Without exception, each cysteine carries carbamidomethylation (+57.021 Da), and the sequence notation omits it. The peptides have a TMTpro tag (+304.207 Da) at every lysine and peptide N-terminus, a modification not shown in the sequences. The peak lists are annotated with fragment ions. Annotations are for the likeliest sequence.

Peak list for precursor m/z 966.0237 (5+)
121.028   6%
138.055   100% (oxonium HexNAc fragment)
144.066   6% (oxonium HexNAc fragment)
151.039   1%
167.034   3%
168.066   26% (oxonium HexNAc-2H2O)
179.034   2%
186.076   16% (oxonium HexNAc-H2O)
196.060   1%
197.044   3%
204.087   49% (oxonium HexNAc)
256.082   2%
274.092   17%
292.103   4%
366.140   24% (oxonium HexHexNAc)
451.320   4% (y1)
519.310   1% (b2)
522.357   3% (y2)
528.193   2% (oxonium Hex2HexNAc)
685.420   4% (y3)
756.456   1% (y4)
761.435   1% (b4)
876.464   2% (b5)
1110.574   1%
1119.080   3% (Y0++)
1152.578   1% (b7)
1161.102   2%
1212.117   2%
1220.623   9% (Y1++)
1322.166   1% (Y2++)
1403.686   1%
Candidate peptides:
- VDLEDFENNTAYAK carrying about 2588 Da of N-glycan of unsettled composition, taking the precursor as the M+1 isotope peak | 0.90
Measured neutral mass: 4825.082 Da

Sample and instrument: The sample was prepared from Homo sapiens. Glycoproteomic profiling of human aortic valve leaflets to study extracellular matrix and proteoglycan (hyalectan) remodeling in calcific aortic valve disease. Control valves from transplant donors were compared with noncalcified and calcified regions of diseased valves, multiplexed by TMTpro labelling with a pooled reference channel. Recorded for this sample: material: aortic valve leaflet; extract: guanidine HCl extract, glycopeptide enriched (HILIC-Z); multiplexed groups: control valve, noncalcified and calcified regions of diseased valve, pooled reference. Enzyme used for proteolysis: trypsin. Recorded with HCD fragmentation (instrument: Orbitrap Ascend).